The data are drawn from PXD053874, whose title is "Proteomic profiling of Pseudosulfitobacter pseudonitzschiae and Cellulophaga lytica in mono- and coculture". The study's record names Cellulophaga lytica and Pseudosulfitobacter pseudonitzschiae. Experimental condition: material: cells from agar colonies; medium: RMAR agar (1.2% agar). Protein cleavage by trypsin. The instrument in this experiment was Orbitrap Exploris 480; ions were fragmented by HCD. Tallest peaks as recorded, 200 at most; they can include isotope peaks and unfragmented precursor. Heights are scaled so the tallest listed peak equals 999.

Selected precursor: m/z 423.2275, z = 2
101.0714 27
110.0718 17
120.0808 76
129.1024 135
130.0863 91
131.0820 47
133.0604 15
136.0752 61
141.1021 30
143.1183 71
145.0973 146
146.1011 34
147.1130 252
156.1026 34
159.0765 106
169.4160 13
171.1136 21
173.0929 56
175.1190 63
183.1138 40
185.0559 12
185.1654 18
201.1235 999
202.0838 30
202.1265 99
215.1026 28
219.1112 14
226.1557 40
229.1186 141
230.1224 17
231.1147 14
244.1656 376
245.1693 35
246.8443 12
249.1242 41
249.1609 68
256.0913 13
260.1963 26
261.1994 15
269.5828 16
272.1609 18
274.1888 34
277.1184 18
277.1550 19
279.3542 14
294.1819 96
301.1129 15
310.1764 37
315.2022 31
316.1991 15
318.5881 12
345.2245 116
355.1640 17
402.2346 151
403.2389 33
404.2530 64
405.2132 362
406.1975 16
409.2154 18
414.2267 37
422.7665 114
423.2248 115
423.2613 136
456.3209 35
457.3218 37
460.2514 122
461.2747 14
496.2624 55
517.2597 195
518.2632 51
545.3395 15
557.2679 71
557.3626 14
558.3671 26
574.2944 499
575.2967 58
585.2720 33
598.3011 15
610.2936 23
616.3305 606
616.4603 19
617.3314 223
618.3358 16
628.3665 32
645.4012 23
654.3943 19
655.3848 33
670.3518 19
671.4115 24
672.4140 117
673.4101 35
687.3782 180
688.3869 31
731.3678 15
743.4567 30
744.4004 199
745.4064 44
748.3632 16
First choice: TGLNDAVR [high]
Mods: none; Monoisotopic mass: 844.4403 Da; Error: +0.2 ppm; Cleavages seen: 7 of 7; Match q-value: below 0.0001; Order not fixed by the main ion series: none
Assignments: [(131.0820, "a2"), (159.0765, "b2"), (175.1190, "y1"), (244.1656, "a3"), (245.1693, "a3 iso1"), (272.1609, "b3"), (274.1888, "y2"), (301.1129, "int NDA"), (345.2245, "y3"), (414.2267, "parent-H2O++"), (423.2248, "parent++"), (460.2514, "y4"), (557.2679, "y5-NH3"), (574.2944, "y5"), (575.2967, "y5 iso1"), (670.3518, "y6-NH3"), (687.3782, "y6"), (688.3869, "y6 iso1"), (744.4004, "y7"), (745.4064, "y7 iso1")]
Likely co-fragmented peptide: DIVDSAPK (2+), giving y1 147.1130, b2 229.1186, y3 315.2022, y4 402.2346, y5 517.2597, y6 616.3305